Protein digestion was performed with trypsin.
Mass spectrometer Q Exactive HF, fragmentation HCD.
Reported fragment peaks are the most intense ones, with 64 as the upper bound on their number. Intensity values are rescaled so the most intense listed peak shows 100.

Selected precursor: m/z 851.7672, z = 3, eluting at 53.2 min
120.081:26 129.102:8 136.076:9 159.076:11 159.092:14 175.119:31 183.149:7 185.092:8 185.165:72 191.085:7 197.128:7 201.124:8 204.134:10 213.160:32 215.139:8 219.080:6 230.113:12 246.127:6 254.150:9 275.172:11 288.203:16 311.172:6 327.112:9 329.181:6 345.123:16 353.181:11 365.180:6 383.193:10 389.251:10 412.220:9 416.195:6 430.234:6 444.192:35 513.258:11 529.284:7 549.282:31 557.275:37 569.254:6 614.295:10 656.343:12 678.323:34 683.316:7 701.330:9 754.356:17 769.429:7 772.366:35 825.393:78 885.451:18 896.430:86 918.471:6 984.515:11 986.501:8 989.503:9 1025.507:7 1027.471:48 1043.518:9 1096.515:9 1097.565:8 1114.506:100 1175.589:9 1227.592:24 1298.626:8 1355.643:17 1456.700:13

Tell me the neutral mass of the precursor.
A neutral mass of 2552.280 Da follows from (m/z − 1.00728) × 3.

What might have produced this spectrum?
VIPSC(+57.02)VIGSAITGALSMAFEC(+57.02)TLR 99%

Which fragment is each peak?
- immonium F, 120.081
- int. SA, 159.076
- y1, 175.119
- int. PS, 185.092
- a2, 185.165
- int. SM-CO, 191.085
- int. IT-H2O, 197.128
- int. LS, 201.124
- b2, 213.160
- int. IT, 215.139
- int. SM, 219.080
- int. TGA, 230.113
- y2, 288.203
- int. PSC(+57.02)-H2O, 327.112
- int. IGSA, 329.181
- int. PSC(+57.02), 345.123
- y3, 389.251
- int. PSC(+57.02)V, 444.192
- a5, 529.284
- y4, 549.282
- b5, 557.275
- y10²⁺, 614.295
- b6, 656.343
- y5, 678.323
- b7, 769.429
- y6, 825.393
- y7, 896.430
- b10, 984.515
- y8, 1027.471
- y9, 1114.506
- y10, 1227.592
- y11, 1298.626
- y12, 1355.643
- y13, 1456.700

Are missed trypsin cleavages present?
None present.

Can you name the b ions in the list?
b2, b5, b6, b7 and b10.

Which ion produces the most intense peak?
At m/z 1114.506: y9, corresponding to the last 9 residues (SMAFECTLR), charge 1+.

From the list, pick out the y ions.
y1, y2, y3, y4, y5, y6, y7, y8, y9, y10, y11, y12 and y13.